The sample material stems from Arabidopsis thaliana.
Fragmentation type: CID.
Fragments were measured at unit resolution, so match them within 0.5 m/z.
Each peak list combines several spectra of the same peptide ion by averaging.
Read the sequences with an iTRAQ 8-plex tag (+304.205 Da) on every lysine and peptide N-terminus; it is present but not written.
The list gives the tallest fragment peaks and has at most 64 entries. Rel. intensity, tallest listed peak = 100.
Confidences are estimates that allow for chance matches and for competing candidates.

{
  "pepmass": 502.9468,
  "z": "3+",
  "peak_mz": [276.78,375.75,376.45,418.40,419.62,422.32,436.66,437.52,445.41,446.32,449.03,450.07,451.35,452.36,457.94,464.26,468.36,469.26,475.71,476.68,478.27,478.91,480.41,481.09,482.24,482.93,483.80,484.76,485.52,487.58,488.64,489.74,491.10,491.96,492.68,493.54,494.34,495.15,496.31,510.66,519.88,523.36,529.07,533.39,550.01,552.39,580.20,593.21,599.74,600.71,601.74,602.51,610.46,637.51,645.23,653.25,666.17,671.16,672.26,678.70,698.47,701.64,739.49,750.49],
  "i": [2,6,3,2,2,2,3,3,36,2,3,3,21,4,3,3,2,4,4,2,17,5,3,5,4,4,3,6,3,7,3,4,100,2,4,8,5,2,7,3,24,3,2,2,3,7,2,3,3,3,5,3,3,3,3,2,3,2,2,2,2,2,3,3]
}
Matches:
1. AFSEDTTK (90%)
Chemical formula: C52[13C]14H107N15[15N]2O22
Matched intensity: 21%
Protein match: Ferredoxin-dependent glutamate synthase 1, chloroplastic/mitochondrial (GLU1, Q9ZNZ7)
Fragment matches: 451.35 y1 | 452.36 y1 13C | 478.27 b6++ | 519.88 b7-H2O++ | 523.36 b2 | 552.39 y2 | 610.46 b3 | 739.49 b4